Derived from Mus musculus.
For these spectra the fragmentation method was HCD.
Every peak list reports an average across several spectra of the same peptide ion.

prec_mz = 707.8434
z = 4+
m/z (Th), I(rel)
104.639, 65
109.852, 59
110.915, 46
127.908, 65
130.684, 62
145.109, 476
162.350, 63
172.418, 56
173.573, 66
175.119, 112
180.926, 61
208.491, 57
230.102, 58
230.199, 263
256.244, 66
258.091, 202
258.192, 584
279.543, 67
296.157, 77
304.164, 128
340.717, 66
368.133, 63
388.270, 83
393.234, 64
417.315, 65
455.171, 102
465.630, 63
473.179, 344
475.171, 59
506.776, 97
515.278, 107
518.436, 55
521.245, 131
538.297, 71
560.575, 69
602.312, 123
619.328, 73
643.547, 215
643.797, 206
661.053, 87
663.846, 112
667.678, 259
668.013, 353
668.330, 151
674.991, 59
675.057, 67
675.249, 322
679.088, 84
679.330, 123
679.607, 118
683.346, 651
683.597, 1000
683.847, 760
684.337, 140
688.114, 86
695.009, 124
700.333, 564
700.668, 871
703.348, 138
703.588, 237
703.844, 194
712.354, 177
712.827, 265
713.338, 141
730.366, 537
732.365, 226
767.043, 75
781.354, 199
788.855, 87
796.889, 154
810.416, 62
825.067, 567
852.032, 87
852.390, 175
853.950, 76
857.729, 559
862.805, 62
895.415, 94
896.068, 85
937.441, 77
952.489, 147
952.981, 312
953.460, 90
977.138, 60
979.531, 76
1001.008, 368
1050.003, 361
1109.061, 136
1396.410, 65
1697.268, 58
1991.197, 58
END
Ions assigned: 175.12 = y1 +R, 304.16 = y2 +E, 684.34 = y11++, 712.83 = y12++ +G, 781.35 = y13++ +H, 521.25 = y13+++, 1050.00 = y18++, 700.33 = y18+++, 857.73 = y22+++, 643.55 = y22++++, 258.19 = b1 +(+144.10)-I, 515.28 = b3 +PC(+57.02), 602.31 = b4 +S, 730.37 = b5 +Q, 663.85 = y12-H3PO4++, 703.84 = y12-H2O++, 732.37 = y13-H3PO4++, 796.89 = y14-H3PO4++, 952.49 = y17-H3PO4++, 1001.01 = y18-H3PO4++, 712.35 = b5-H2O, 713.34 = b5-NH3, 810.42 = b6-NH3, 230.20 = a1, 683.35 = precursor-H3PO4++++, 703.35 = precursor-H2O++++, 703.59 = precursor-NH3++++, 258.09 = PC(+57.02) internal, 296.16 = PPT internal, 473.18 = PC(+57.02)SQ internal, 145.11 = cleaved tag, 643.80 = y22++++ isotope, 683.60 = precursor-H3PO4++++ isotope, 683.85 = precursor-H3PO4++++ 2nd isotope, 700.67 = y18+++ isotope, 952.98 = y17-H3PO4++ isotope
Peptide: (+144.10)-IPC(+57.02)SQPPTIEHGSINLPRSS(+79.97)EER, 35%; alternatively (+144.10)-IPC(+57.02)SQPPTIEHGSINLPRS(+79.97)SEER, 35%; alternatively (+144.10)-IPC(+57.02)SQPPTIEHGS(+79.97)INLPRSSEER, 25%
Taxon: Mus musculus